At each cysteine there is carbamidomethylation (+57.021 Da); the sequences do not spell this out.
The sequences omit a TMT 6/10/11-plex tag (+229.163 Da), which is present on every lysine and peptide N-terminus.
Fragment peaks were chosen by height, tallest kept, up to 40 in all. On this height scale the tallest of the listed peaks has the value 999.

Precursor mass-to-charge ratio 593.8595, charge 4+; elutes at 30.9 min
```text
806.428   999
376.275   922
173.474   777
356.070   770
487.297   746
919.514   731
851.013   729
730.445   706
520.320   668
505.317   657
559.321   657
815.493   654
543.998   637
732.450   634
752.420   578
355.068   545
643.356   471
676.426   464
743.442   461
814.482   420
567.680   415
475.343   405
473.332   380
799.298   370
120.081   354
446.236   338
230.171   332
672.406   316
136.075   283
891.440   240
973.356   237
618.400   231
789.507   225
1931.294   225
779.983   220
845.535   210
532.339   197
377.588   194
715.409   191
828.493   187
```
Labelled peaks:
- y4, 446.236
- y5, 559.321
- y6, 672.406
- y7, 743.442
- y8, 814.482
- b4^3, 377.588
- b7^2, 730.445
- b7^3, 487.297
- b8^2, 779.983
- b8^3, 520.320
- b9^2, 815.493
- b9^3, 543.998
- b10^2, 851.013
- b10^3, 567.680
- cleaved tag, 230.171
Likeliest peptide: KKADAEEVAALIEAAR, 90%
Modifications: only the fixed ones
Molecular formula: C96[13C]12H185N24[15N]3O31
Bonds covered: 7 of 15
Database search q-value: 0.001
Measured neutral mass: 2371.409 Da
Order taken from the database: K1-D4, A5-E7, E13-R16

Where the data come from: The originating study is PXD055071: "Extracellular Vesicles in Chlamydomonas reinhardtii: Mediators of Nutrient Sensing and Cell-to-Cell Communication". Biological source: Chlamydomonas reinhardtii. Proteins were proteolysed with trypsin. Tandem mass spectra were obtained on Orbitrap Fusion by means of HCD fragmentation.